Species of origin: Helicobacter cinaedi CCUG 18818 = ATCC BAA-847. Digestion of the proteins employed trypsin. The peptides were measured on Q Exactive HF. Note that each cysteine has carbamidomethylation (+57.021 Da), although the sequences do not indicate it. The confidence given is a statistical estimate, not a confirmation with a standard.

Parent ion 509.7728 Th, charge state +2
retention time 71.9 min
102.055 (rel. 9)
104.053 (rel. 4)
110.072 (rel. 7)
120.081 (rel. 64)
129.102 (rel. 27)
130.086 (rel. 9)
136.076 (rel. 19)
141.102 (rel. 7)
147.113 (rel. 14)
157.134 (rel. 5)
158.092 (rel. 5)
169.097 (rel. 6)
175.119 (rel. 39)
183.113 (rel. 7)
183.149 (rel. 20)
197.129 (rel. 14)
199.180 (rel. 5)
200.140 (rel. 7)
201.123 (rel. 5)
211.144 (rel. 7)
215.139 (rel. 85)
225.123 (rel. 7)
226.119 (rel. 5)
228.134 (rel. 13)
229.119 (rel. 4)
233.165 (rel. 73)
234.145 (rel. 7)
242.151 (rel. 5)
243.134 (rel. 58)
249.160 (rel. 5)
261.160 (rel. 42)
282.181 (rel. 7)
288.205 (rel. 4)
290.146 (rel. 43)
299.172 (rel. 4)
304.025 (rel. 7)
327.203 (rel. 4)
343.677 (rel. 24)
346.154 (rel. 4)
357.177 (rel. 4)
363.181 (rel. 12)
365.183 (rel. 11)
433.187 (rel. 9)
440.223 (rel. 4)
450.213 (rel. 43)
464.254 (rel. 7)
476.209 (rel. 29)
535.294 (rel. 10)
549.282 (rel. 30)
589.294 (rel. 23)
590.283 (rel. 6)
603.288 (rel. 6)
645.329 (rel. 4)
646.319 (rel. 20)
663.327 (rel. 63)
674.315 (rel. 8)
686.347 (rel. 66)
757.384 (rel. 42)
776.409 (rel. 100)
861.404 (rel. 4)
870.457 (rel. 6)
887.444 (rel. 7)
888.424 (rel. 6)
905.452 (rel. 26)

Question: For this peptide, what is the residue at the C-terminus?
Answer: R (arginine).

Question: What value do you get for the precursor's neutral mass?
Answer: Neutral mass: 1017.531 Da; formula: (m/z − 1.00728) × 2.

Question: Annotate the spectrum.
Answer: y1 175.119, y3 363.181, y4 450.213, y5 549.282, y6 663.327, y7 776.409, y8 905.452, b2 243.134, y1-NH3 158.092, y3-NH3 346.154, y4-NH3 433.187, y8-H2O 887.444, y8-NH3 888.424, b2-H2O 225.123, a2 215.139, int. LN-CO 200.140, int. LN 228.134, int. LNV 327.203, int. ELN 357.177, imm E 102.055, imm M 104.053

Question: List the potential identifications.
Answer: LELNVSGMR
Confidence in the match: 0.99
Other contenders: n/a

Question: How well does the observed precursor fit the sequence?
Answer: The m/z calculates to 509.7711, so the error is +3.3 ppm.

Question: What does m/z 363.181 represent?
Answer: m/z 363.181 is due to y3, that is, the last 3 residues (GMR), charge 1+.